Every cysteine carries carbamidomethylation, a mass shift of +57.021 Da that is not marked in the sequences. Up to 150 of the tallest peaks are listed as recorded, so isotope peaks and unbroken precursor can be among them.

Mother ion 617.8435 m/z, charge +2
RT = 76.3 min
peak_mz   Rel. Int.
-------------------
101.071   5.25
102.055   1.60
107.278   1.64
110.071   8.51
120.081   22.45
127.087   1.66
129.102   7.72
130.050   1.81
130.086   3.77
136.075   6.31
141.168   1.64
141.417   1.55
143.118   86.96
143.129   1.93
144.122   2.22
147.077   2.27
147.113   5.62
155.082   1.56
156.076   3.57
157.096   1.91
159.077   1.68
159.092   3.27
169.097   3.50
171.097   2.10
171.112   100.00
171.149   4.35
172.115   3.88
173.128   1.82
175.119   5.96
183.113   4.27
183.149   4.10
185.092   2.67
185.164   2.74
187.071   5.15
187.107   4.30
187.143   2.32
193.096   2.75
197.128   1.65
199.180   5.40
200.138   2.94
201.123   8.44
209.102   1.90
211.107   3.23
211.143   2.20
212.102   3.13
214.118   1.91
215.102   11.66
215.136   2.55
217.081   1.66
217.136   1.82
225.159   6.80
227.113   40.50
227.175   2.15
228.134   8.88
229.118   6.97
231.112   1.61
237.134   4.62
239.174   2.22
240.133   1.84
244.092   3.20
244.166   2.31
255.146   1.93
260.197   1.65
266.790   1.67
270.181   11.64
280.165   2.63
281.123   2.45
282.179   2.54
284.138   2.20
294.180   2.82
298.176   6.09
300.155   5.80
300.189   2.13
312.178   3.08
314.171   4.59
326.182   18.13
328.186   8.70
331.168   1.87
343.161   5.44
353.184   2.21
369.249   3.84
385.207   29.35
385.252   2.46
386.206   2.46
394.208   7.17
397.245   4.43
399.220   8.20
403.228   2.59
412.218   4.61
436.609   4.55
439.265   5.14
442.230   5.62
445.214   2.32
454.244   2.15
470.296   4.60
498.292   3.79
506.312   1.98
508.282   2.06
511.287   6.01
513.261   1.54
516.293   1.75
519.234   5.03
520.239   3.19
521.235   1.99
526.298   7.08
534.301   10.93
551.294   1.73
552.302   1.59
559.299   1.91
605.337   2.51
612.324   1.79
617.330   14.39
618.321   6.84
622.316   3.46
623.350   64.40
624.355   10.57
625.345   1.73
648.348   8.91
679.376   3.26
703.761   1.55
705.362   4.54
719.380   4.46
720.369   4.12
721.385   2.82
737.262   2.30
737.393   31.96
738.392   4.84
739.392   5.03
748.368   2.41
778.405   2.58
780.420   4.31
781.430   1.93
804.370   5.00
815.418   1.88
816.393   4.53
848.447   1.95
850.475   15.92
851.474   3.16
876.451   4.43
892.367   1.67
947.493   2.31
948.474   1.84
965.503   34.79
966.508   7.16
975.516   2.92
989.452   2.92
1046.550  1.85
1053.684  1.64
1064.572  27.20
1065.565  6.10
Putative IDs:
#1 AVVDINPSIVHA, 99%
Mods: none | Calculated mass: 1233.6717 Da | Precursor error: +0.6 ppm | Matched intensity: 67% | Cleavages seen: 9 of 11 | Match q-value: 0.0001 | Precursor neutral mass: 1233.672 Da | Order taken from the database: A1-V2, H11-A12
What each peak is:
  110.071 imm H
  143.118 a2
  144.122 a2 M+1
  157.096 int PS-CO
  171.112 b2
  172.115 b2 M+1
  173.128 int SI-CO
  183.113 int SI-H2O
  185.092 int PS
  187.107 int VD-CO
  200.138 int IN-CO
  201.123 int SI
  209.102 y2-H2O
  212.102 int NP
  215.102 int VD
  227.113 y2
  228.134 int IN
  229.118 int DI
  237.134 int VH
  270.181 b3
  280.165 int PSI-H2O
  282.179 int SIV-H2O
  298.176 int PSI
  300.189 int SIV
  312.178 y6++
  314.171 int VVD
  326.182 y3
  328.186 int VDI
  343.161 int DIN
  385.207 b4
  397.245 int PSIV
  412.218 int INPS
  439.265 y4
  442.230 int VDIN
  470.296 a5
  498.292 b5
  508.282 y5-H2O
  526.298 y5
  534.301 int PSIVH
  605.337 y6-H2O
  623.350 y6
  624.355 y6 M+1
  719.380 y7-H2O
  720.369 y7-NH3
  737.393 y7
  738.392 y7 M+1
  778.405 b8-H2O
  850.475 y8
  851.474 y8 M+1
  947.493 y9-H2O
  948.474 y9-NH3
  965.503 y9
  966.508 y9 M+1
  1064.572 y10

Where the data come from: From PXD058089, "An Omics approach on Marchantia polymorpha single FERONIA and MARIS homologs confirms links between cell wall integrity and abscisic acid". Taxon: Marchantia polymorpha. Conditions of this sample: run type: fraction series; material: thallus with rhizoids; pooled conditions: Tak-1, Tak-2, Mpfer-1, Mpmri-1; extract: strong cation exchange fractionation; fraction: SCX fraction 5. Proteolysis: trypsin. Data were collected with HCD fragmentation on Q Exactive Plus.